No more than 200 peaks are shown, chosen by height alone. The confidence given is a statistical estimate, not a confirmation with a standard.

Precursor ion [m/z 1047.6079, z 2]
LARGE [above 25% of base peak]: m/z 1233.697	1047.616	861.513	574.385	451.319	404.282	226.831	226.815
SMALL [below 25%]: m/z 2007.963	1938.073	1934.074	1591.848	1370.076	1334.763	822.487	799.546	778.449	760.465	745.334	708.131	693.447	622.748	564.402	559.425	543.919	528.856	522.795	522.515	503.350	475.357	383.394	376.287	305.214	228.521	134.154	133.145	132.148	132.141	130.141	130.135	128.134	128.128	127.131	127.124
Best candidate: [TMTpro]-VVAWTPNTVEELK[TMTpro]
Reliability: 99%
PTMs: a TMTpro tag on the N-terminus and a TMTpro tag on K13 | Elemental formula: C84[13C]14H158N18[15N]4O27 | Explained intensity: 56% | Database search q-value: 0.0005 | Species: Bdellovibrio bacteriovorus | Precursor neutral mass: 2093.201 Da | Residues the ladder does not order: P6-V9
Annotation: 451.319 (y1); 564.402 (y2); 693.447 (y3); 822.487 (y4); 1233.697 (y8); 1591.848 (y11); 404.282 (b1); 503.350 (b2); 574.385 (b3); 760.465 (b4); 861.513 (b5); 376.287 (a1); 475.357 (a2); 305.214 (whole tag); 127.124 (reporter ion); 127.131 (reporter ion); 128.128 (reporter ion); 128.134 (reporter ion); 130.135 (reporter ion); 130.141 (reporter ion); 132.141 (reporter ion); 132.148 (reporter ion); 133.145 (reporter ion); 134.154 (reporter ion)

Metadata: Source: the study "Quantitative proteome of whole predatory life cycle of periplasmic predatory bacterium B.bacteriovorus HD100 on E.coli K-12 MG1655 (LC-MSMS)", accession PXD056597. Taxonomy: Bdellovibrio bacteriovorus HD100. Recorded for this sample: strain: HD100 and K-12 MG1655; material: cell pellet; genotype: wild type; medium: Ca/HEPES buffer. The proteins underwent trypsin digestion. The instrument in this experiment was Orbitrap Fusion Lumos.